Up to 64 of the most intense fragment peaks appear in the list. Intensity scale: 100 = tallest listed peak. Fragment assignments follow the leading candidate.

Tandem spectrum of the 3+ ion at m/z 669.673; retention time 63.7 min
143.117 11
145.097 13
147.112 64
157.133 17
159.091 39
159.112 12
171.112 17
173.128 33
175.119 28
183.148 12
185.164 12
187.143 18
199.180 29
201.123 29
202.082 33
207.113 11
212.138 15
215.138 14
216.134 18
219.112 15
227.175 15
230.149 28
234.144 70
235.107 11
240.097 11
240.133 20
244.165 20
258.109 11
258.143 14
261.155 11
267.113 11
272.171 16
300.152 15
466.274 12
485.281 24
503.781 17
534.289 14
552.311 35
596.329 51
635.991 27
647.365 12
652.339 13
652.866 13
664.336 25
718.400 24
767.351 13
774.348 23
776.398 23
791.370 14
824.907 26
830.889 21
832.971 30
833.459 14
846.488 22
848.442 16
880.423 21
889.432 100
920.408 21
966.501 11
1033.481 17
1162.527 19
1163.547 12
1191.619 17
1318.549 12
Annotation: y1 = 147.112, b2-H2O = 212.138, y2-H2O = 216.134, b2 = 230.149, y2 = 234.144, y16^3 = 635.991, b13^2 = 774.348, y14^2 = 824.907, b14^2 = 830.889, y15-H2O^2 = 880.423, y15^2 = 889.432
Top candidate: TKENEELTRICDDLISK
Match confidence: 0.90
Calculated mass: 2005.9990 Da; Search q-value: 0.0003; Observed mass: 2005.997 Da; Stretches of unproven order: N4-D13

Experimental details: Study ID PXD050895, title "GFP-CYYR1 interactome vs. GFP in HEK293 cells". Biological source: Homo sapiens. Sample details: strain: HEK293; material: cell lysate; extract: GFP-Trap affinity pull-down. The protease used was trypsin. Setup: Q Exactive HF-X, HCD.